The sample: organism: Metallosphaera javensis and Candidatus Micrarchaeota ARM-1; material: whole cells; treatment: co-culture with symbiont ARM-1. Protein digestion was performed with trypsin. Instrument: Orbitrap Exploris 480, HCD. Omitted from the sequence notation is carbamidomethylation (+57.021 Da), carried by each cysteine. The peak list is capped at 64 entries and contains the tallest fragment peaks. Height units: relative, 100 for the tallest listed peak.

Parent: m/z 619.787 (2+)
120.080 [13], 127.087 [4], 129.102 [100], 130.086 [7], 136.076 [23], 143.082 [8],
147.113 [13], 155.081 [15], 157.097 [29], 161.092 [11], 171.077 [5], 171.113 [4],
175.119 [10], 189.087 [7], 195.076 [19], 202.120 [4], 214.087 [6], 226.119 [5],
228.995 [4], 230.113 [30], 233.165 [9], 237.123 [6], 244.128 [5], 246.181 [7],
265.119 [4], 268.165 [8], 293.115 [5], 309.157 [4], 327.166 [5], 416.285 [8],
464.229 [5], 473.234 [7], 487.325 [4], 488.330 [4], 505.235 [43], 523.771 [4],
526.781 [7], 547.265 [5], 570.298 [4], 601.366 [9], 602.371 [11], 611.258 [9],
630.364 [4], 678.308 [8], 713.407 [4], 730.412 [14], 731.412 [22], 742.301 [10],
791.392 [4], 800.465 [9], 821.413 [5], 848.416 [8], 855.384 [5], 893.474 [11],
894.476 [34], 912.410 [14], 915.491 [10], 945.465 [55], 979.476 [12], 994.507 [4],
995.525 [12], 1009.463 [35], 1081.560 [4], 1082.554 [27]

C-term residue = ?
Arginine, i.e. R.

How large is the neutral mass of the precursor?
1237.559 Da, which is the difference m/z − 1.00728 multiplied by 2.

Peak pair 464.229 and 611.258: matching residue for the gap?
It works out to 147.029, which fits methionine (M) with oxidation (residue mass 147.035).

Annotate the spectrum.
| m/z | ion |
|---|---|
| 945.465 | y9-64 |
| 505.235 | y9(2+) |
| 1009.463 | y9 |
| 230.113 | b2 |
| 912.410 | y8 |
| 175.119 | y1 |
| 742.301 | y6 |
| 611.258 | y5 |
| 678.308 | y6-64 |
| 268.165 | int(PGL) |
| 848.416 | y8-64 |
| 473.234 | y9-64(2+) |
| 327.166 | b3 |
| 547.265 | y5-64 |
| 464.229 | y4 |
| 855.384 | y7 |
| 791.392 | y7-64 |
| 202.120 | a2 |
| 309.157 | b3-18 |

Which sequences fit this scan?
TQPGLMM(+15.99)SMAR
Reliability: 90%
Alternatives: TQPGLM(+15.99)MSMAR, probability 5%
The fragments leave the site open.